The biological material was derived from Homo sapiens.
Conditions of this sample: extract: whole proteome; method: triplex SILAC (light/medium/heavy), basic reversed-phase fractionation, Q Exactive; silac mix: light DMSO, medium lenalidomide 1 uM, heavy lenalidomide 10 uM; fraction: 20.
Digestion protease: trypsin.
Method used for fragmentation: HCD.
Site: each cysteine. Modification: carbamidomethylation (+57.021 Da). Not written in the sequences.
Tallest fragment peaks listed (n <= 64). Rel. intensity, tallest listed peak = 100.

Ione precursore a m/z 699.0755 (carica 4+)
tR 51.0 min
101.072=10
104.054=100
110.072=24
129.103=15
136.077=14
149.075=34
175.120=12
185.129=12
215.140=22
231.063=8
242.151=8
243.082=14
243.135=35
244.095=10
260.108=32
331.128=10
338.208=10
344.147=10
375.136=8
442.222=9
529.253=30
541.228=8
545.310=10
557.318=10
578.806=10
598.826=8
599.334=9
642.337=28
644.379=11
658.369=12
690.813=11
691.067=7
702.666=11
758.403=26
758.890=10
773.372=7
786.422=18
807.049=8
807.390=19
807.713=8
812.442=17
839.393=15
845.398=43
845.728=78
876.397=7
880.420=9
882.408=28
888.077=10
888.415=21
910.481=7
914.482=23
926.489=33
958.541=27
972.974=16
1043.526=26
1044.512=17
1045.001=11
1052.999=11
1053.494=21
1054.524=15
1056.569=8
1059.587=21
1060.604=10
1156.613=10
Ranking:
  MQDTNVCGKEDFGDHTSLNVQLER (prob. 99%)
Molecular formula: C114H181N35O43S2; Calculated monoisotopic mass: 2792.2494 Da; Source protein: RB1-inducible coiled-coil protein 1 (RB1CC1, Q8TDY2); Protein positions: 777-800; Taxon: Homo sapiens; Neutral mass: 2792.273 Da; Stretches of unproven order: N5-V6, G8-K9, E10-D14, S17-N19, Q21-E23
Annotation: imm. M (104.054) | y22^3 13C (845.728) | y22^3 (845.398) | b2 (260.108) | y8 (958.541) | imm. H (110.072) | y23^3 13C (888.415) | y18^2 13C (1053.494) | y9 (1059.587) | y14-NH3^2 (807.390) | y17^2 (972.974) | b2-NH3 (243.082) | y1 (175.120) | y18^2 (1052.999) | y5 (644.379) | imm. Q (101.072) | internal-DTN (331.128) | y23^3 (888.077) | y4 (545.310) | y15^2 (880.420) | y10^2 (598.826) | y21^3 (807.049) | b3 (375.136) | y20^3 (773.372)